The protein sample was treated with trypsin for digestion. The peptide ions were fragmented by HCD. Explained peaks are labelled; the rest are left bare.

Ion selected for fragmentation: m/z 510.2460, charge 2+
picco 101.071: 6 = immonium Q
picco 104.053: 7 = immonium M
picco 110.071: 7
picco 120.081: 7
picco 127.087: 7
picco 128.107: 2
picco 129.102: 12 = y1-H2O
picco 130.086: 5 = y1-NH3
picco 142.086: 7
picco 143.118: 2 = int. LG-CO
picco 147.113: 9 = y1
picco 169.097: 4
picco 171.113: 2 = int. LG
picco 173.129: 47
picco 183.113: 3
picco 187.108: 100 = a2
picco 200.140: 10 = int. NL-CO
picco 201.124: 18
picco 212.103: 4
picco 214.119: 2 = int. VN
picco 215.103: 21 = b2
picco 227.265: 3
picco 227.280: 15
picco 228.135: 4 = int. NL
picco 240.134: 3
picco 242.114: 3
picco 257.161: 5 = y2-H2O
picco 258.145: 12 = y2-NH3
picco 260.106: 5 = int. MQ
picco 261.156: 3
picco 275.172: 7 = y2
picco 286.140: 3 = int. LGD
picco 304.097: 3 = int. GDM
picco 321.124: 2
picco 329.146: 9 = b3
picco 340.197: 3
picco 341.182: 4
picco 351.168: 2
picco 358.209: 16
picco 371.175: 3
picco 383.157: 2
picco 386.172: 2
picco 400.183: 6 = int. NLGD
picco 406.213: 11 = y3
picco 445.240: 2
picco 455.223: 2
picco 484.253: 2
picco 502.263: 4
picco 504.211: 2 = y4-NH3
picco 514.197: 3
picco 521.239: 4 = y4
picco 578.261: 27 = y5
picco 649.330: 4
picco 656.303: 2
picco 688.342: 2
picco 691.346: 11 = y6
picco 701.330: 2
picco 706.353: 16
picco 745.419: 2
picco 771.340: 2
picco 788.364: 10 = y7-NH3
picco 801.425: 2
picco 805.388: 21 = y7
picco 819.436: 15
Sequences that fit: {"DVNLGDMQK": "confident, 99%"}
Modifications: none
Formula: C41H70N12O16S
Calculated mass: 1018.4753 Da
Mass error: +2.1 ppm
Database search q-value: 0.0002
Termini: one end was not made by the enzyme
Stretches of unproven order: D1-V2